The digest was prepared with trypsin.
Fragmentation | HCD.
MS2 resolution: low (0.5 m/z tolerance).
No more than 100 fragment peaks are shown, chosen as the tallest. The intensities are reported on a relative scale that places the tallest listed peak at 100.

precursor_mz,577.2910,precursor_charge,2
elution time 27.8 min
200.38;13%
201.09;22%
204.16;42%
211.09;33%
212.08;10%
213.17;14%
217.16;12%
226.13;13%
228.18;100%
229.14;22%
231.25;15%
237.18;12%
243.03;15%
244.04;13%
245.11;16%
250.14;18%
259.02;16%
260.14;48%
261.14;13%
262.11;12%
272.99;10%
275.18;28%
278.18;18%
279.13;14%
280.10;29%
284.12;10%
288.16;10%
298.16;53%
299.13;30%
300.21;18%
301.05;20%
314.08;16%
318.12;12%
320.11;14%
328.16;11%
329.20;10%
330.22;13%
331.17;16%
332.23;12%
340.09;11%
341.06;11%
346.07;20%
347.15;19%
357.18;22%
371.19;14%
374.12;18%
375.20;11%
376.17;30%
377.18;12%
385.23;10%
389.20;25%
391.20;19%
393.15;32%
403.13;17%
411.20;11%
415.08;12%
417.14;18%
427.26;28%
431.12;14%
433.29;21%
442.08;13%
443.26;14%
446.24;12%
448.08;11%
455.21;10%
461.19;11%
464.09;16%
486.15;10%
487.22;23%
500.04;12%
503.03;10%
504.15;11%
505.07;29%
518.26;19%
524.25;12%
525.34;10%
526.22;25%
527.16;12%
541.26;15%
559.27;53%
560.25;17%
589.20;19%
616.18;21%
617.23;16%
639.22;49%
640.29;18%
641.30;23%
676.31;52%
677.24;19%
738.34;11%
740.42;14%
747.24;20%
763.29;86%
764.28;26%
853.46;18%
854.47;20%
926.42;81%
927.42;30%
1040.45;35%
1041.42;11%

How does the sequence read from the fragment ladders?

The precursor appears at m/z 577.2910 with charge 2+; its neutral mass is 1152.567 Da.

In the y series, reading runs from the C-terminus and begins at water plus a proton (19.018):
y2 260.14: +241.12 = a gap consistent with K/Q + L/I
y3 389.20: +129.06 = E
y4 518.26: +129.06 = E
y5 589.20: +70.94 = A
y6 676.31: +87.11 = S
y7 763.29: +86.98 = S
y8 926.42: +163.13 = Y
y9 1040.45: +114.03 = N
Intact peptide (MH+) less the final y ion: 113.12 = L/I

b series, N-terminal end first, starting from the mass of a proton (1.007):
b2 228.18: +227.17 = a gap consistent with A + R, or K/Q + V, or L/I + N
b3 391.20: +163.02 = Y

The steps fix LNYSSAEE(241.12 Da), where a mass stands for residues that they leave open. L = Leu or Ile.

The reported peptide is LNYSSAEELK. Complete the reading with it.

The gap of 241.12 is LK, calculated 241.179.
The peptide's calculated mass is 1152.566 Da.

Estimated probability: 0.99
Peaks accounted for: [(228.18, "b2"), (763.29, "y7"), (926.42, "y8"), (676.31, "y6"), (260.14, "y2"), (1040.45, "y9"), (211.09, "b2-17"), (927.42, "y8 isotope"), (764.28, "y7 isotope"), (389.20, "y3"), (589.20, "y5"), (391.20, "b3"), (518.26, "y4"), (677.24, "y6 isotope"), (374.12, "b3-17"), (371.19, "y3-18"), (1041.42, "y9 isotope"), (461.19, "b4-17")]